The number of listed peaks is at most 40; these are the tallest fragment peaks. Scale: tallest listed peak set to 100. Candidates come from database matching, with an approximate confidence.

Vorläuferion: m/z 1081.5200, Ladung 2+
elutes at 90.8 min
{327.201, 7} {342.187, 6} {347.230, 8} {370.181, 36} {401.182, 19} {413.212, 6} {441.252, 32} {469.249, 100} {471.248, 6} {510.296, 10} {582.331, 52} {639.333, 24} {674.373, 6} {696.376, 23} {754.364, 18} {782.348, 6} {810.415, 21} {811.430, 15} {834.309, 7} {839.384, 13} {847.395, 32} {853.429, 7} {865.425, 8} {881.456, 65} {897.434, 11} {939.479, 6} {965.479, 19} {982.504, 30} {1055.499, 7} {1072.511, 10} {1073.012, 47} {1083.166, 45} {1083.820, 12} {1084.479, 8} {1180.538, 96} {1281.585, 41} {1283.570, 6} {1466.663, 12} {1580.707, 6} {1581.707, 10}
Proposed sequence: C[Pyro-carbamidomethyl]ILVINNATPDDVDEYSIK (favoured, 70%)
Neutral mass: 2161.025 Da
Annotation: 347.230 -> y3 | 510.296 -> y4 | 639.333 -> y5 | 754.364 -> y6 | 853.429 -> y7 | 1180.538 -> y10 | 1281.585 -> y11 | 1466.663 -> y13 | 1580.707 -> y14 | 847.395 -> y15(2+) | 370.181 -> b3 | 469.249 -> b4 | 582.331 -> b5 | 696.376 -> b6 | 810.415 -> b7 | 881.456 -> b8 | 982.504 -> b9 | 782.348 -> y14-NH3(2+) | 965.479 -> b9-NH3 | 342.187 -> a3 | 441.252 -> a4 | 1072.511 -> precursor-H2O(2+) | 1073.012 -> precursor-NH3(2+) | 327.201 -> internal-VIN | 413.212 -> internal-INNA | 1581.707 -> y14 M+1

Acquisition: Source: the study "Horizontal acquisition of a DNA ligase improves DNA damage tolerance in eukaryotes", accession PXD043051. Sample source (organism): Adineta vaga. Recorded for this sample: material: whole animal soluble protein extract. Protein cleavage by trypsin. The instrument was timsTOF Pro.